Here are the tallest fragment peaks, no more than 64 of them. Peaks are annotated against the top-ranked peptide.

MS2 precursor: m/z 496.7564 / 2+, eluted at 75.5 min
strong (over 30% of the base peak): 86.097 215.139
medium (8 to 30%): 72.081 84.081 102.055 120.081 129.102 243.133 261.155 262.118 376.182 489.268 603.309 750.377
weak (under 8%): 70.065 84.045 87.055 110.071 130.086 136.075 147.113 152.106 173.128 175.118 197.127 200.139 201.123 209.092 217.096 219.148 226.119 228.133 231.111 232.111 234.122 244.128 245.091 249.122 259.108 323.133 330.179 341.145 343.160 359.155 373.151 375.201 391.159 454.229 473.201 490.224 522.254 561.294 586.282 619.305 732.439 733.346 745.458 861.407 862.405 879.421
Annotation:
- 147.11: y1
- 261.16: y2
- 376.18: y3
- 489.27: y4
- 603.31: y5
- 750.38: y6
- 879.42: y7
- 243.13: b2
- 129.10: y1-18
- 130.09: y1-17
- 244.13: y2-17
- 359.16: y3-17
- 586.28: y5-17
- 733.35: y6-17
- 861.41: y7-18
- 215.14: a2
- 200.14: NL-28 internal
- 228.13: NL internal
- 234.12: FN-28 internal
- 262.12: FN internal
- 343.16: NLD internal
- 373.15: EFN-18 internal
- 375.20: FNL internal
- 391.16: EFN internal
- 84.05: E-18 immonium
- 84.08: K-17 immonium
- 86.10: L/I immonium
- 87.06: N immonium
- 102.06: E immonium
- 120.08: F immonium
- 862.41: y7-18 isotope
Leading candidate: LEFNLDNK [very strong]
Molecular formula: C44H69N11O15
Precursor mass error: +0.8 ppm
Share of listed intensity explained: 84%
Cleavages seen: 7 of 7
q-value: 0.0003
From protein: Carnitine O-acetyltransferase (MEDL_67264, A0A8S3VE65)
Taxon: Mytilus edulis
Neutral mass: 991.498 Da
Order not shown by the fragments: none

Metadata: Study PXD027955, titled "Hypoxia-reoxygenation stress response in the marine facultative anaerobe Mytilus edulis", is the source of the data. The sample was taken from Mytilus edulis. Experimental condition: material: digestive gland mitochondria; extract: phosphoprotein enrichment; treatment: normoxic control. Digested with trypsin. Acquisition instrument: Q Exactive.